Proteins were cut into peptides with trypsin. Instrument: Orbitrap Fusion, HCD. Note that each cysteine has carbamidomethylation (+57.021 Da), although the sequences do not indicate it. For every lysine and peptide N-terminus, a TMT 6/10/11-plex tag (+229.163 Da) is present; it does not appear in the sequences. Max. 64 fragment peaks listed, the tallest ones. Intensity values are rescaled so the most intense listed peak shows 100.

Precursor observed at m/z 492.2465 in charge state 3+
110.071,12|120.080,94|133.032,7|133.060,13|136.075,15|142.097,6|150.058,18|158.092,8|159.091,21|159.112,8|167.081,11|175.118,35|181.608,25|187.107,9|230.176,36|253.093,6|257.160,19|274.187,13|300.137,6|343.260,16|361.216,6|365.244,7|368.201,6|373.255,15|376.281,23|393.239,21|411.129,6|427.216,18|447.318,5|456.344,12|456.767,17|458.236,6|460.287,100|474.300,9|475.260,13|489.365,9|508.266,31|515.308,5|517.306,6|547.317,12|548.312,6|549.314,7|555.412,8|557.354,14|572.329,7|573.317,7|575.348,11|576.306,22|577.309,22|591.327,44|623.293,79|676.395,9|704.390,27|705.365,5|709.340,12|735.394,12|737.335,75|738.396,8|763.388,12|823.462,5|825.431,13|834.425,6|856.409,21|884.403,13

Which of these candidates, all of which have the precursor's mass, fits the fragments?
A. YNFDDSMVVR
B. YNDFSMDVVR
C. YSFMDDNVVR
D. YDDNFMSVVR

Option: D; peptide: YDDNFMSVVR. Series b and y, matched ions: 6 for A, 6 for B, 4 for C and 10 for D.

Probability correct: 99%
Marked peaks: 120.080 Imm-F; 136.075 Imm-Y; 158.092 y1-NH3; 159.112 int(SV-CO); 175.118 y1; 187.107 int(SV); 257.160 y2-NH3; 274.187 y2; 373.255 y3; 460.287 y4; 508.266 b2; 573.317 y5-H2O; 591.327 y5; 623.293 b3; 737.335 b4; 738.396 y6; 834.425 y7-H2O; 856.409 a5; 884.403 b5